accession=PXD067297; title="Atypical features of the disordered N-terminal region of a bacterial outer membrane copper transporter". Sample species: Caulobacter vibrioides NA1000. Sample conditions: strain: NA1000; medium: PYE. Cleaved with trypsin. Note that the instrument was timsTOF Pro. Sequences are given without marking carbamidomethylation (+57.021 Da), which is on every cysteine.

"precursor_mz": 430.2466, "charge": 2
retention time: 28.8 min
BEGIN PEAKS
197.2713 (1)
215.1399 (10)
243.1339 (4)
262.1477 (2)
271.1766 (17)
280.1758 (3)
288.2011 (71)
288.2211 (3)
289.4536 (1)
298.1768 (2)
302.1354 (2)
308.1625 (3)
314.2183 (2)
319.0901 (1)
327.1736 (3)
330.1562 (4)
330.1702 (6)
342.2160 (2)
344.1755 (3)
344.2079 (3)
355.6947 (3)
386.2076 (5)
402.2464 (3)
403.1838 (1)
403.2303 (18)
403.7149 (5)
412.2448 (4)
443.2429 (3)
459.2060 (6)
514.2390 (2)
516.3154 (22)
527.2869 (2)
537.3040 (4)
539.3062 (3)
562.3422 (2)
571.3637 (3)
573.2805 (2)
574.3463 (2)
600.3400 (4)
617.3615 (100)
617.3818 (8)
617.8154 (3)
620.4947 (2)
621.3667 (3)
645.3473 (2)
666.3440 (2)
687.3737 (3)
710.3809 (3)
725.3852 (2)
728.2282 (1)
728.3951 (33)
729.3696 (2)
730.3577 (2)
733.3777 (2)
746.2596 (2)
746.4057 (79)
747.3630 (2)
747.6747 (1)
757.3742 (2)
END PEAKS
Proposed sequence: LETLDLR
P(correct): 0.65
Other possibilities: LETLDIR, 0.30
Measured neutral mass: 858.479 Da
Peak identities for the first candidate:
BEGIN PEAKS
197.2713 (1) <n/a>
215.1399 (10) <a2>
243.1339 (4) <b2>
262.1477 (2) <n/a>
271.1766 (17) <y2-NH3>
280.1758 (3) <n/a>
288.2011 (71) <y2>
288.2211 (3) <n/a>
289.4536 (1) <n/a>
298.1768 (2) <n/a>
302.1354 (2) <n/a>
308.1625 (3) <n/a>
314.2183 (2) <n/a>
319.0901 (1) <n/a>
327.1736 (3) <n/a>
330.1562 (4) <n/a>
330.1702 (6) <n/a>
342.2160 (2) <n/a>
344.1755 (3) <n/a>
344.2079 (3) <n/a>
355.6947 (3) <n/a>
386.2076 (5) <y3-NH3>
402.2464 (3) <n/a>
403.1838 (1) <n/a>
403.2303 (18) <y3>
403.7149 (5) <n/a>
412.2448 (4) <n/a>
443.2429 (3) <n/a>
459.2060 (6) <internal ETLD>
514.2390 (2) <n/a>
516.3154 (22) <y4>
527.2869 (2) <n/a>
537.3040 (4) <n/a>
539.3062 (3) <n/a>
562.3422 (2) <n/a>
571.3637 (3) <n/a>
573.2805 (2) <n/a>
574.3463 (2) <n/a>
600.3400 (4) <y5-NH3>
617.3615 (100) <y5>
617.3818 (8) <n/a>
617.8154 (3) <n/a>
620.4947 (2) <n/a>
621.3667 (3) <n/a>
645.3473 (2) <n/a>
666.3440 (2) <n/a>
687.3737 (3) <n/a>
710.3809 (3) <n/a>
725.3852 (2) <n/a>
728.2282 (1) <n/a>
728.3951 (33) <y6-H2O>
729.3696 (2) <y6-NH3>
730.3577 (2) <n/a>
733.3777 (2) <n/a>
746.2596 (2) <n/a>
746.4057 (79) <y6>
747.3630 (2) <n/a>
747.6747 (1) <n/a>
757.3742 (2) <n/a>
END PEAKS